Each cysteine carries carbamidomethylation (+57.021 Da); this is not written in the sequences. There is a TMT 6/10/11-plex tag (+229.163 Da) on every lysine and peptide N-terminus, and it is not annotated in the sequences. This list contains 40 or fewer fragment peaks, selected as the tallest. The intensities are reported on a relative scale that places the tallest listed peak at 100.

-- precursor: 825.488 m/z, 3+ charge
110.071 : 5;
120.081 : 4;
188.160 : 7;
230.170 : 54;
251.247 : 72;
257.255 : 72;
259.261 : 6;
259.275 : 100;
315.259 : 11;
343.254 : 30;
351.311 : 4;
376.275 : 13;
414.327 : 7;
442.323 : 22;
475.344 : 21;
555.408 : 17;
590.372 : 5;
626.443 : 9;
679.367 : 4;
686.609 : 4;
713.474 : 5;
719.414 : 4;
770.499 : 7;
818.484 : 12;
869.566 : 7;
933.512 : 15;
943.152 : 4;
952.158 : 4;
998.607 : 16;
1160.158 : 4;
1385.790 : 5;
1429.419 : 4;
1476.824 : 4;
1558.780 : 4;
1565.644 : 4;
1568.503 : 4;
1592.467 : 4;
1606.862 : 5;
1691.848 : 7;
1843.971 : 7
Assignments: y1 +K = 376.275, y2 +V = 475.344, y3 +D = 590.372, y4 +E = 719.414, y5 +V = 818.484, y6 +D = 933.512, b1 +L = 343.254, b2 +V = 442.323, b3 +L = 555.408, b4 +A = 626.443, b5 +S = 713.474, b6 +G = 770.499, b7 +V = 869.566, b8 +E = 998.607, a1 = 315.259, a2 = 414.327, cleaved tag = 230.170
Best candidate: LVLASGVEWKDVEDVK (99%)
Modifications: only the fixed ones; Calculated monoisotopic mass: 2473.4401 Da; Matched intensity: 43%; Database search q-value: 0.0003; Taxon: Mytilus galloprovincialis; Measured neutral mass: 2473.442 Da; Residues the ladder does not order: W9-K10

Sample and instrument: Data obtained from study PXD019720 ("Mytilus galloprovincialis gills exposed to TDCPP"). The analysed material came from Mytilus galloprovincialis. Conditions of this sample: run type: fraction series; material: gills; mixed conditions: control, solvent control (acetone) and TDCPP 10 µg/L at 7 and 28 days; extract: high pH reversed-phase peptide fraction; fraction: fraction 6. Cleavage enzyme: trypsin. Recorded on LTQ Orbitrap Elite.